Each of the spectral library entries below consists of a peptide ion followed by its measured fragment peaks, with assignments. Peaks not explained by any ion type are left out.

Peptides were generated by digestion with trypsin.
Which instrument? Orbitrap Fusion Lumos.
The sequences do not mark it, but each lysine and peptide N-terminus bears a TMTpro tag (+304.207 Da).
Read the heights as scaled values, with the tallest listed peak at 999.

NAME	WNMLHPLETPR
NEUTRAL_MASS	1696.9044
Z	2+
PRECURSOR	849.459
m/z (Th),Abundance,label
255.145,192,y2-NH3
272.171,196,y2
305.214,241,whole tag
340.187,143,internal-PLE
373.218,450,y3
441.236,131,internal-PLET
463.297,302,a1
491.293,522,b1
493.763,147,b5++
605.336,518,b2
695.367,98,y6-NH3
708.378,249,a3
712.397,999,y6
736.376,612,b3
958.520,167,a5
962.542,343,y8
986.520,355,b5
1207.623,256,y10
//
Confidence: almost certain

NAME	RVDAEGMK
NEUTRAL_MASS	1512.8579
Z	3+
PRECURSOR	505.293
m/z (Th),Abundance,label
305.215,131,whole tag
338.209,999,b3++
438.249,144,b5++
451.320,749,y1
466.760,91,b6++
582.360,94,y2
639.382,347,y3
658.385,282,b3-NH3
729.421,128,b4-NH3
839.459,245,y5
847.495,110,a5
875.491,89,b5
915.487,91,b6-NH3
932.512,101,b6
1035.555,176,y7-H2O
1063.553,105,b7
//
Confidence: highly likely

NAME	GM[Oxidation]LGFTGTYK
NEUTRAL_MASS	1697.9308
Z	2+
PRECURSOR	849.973
m/z (Th),Abundance,label
305.214,44,whole tag
362.236,50,b1
445.273,51,b2-CH4SO
451.320,125,y1
509.272,60,b2
558.357,41,b3-CH4SO
594.358,17,a3
614.383,95,y2
622.356,32,b3
679.379,25,b4
715.430,49,y3
762.446,73,b5-CH4SO
772.451,123,y4
798.450,28,a5
817.973,999,p-CH4SO++
826.444,36,b5
863.495,43,b6-CH4SO
873.501,119,y5
920.513,23,b7-CH4SO
927.494,28,b6
1020.567,50,y6
1021.565,52,b8-CH4SO
1077.590,103,y7
1085.561,21,b8
1184.623,42,b9-CH4SO
1190.673,46,y8
1248.631,13,b9
1273.713,17,y9-CH4SO
//
Confidence: almost certain